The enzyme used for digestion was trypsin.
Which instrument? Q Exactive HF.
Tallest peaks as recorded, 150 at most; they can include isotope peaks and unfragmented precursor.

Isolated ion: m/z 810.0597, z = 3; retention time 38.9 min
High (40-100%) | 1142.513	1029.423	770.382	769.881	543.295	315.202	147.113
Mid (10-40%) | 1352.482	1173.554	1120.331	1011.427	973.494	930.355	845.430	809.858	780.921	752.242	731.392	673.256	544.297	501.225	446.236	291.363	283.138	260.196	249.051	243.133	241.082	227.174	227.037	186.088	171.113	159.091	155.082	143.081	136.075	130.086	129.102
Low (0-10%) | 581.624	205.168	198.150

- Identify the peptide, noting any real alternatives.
  EQYHDQEVLLEAQNNDEILK
Confidence: confident
Other contenders: n/a

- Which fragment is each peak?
  147.113 [y1], 260.196 [y2], 731.392 [y6], 845.430 [y7], 973.494 [y8], 673.256 [b5], 930.355 [b7], 1029.423 [b8], 1142.513 [b9], 129.102 [y1-H2O], 130.086 [y1-NH3], 241.082 [b2-NH3], 136.075 [imm(Y)]

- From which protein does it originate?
  Ribonucleoside-diphosphate reductase small chain, putative (PF3D7_1015800, Q8IJN8), residues 4 to 23.